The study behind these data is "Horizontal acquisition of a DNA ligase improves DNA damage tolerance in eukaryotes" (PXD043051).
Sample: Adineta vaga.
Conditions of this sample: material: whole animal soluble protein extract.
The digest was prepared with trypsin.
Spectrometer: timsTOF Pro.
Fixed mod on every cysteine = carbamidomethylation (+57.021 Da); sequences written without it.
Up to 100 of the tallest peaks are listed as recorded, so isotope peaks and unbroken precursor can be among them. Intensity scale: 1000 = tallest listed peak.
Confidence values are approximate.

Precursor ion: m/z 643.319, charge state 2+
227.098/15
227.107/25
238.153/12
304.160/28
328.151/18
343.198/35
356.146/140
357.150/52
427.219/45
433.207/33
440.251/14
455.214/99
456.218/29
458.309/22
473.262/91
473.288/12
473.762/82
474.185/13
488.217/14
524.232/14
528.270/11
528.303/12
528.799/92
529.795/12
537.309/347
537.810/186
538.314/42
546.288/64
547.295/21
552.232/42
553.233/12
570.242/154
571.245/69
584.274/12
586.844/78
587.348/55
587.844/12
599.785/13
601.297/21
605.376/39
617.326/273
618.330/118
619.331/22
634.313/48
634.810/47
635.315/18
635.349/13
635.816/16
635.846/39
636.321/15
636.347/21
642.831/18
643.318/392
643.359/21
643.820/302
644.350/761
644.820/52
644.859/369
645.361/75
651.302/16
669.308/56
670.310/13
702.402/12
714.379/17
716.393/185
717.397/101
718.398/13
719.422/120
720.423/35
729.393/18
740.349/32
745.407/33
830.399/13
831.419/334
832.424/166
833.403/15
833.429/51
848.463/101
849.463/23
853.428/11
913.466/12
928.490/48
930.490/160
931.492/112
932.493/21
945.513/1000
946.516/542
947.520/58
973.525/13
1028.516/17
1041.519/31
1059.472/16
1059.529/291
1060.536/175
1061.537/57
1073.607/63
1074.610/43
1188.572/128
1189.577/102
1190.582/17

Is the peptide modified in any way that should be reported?
No reportable modification.

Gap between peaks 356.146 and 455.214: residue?
Gap: 99.068 | Match: valine (V) | Residue mass: 99.068

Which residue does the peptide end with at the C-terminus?
R, that is, arginine.

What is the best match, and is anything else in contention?
PEEVDVAIEER
ID confidence: almost certain

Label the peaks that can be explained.
304.160 y2
328.151 a3
356.146 b3
357.150 b3 isotope
427.219 a4
433.207 y3
455.214 b4
456.218 b4 isotope
528.270 y4-H2O
546.288 y4
547.295 y4 isotope
552.232 b5-H2O
553.233 b5-H2O isotope
570.242 b5
571.245 b5 isotope
617.326 y5
618.330 y5 isotope
619.331 y5 2nd isotope
634.313 prec-H2O++
634.810 prec-H2O++ isotope
635.315 prec-H2O++ 2nd isotope
635.816 prec-H2O++ 3rd isotope
643.318 prec++
643.820 prec++ isotope
651.302 b6-H2O
669.308 b6
670.310 b6 isotope
716.393 y6
717.397 y6 isotope
718.398 y6 2nd isotope
740.349 b7
831.419 y7
832.424 y7 isotope
833.429 y7 2nd isotope
853.428 b8
913.466 y8-NH3
930.490 y8
931.492 y8 isotope
932.493 y8 2nd isotope
1041.519 y9-H2O
1059.529 y9
1060.536 y9 isotope
1061.537 y9 2nd isotope
1188.572 y10
1189.577 y10 isotope
1190.582 y10 2nd isotope

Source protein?
Dihydropyrimidine dehydrogenase [NADP(+)] (B2ZF83), residues 385 to 395; the same sequence is also encoded elsewhere (other genes: 10).

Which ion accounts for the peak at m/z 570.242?
The signal at m/z 570.242 is annotated b5: the first 5 residues (PEEVD), charge 1+.

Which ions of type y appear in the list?
y2, y3, y4, y5, y6, y7, y8, y9 and y10.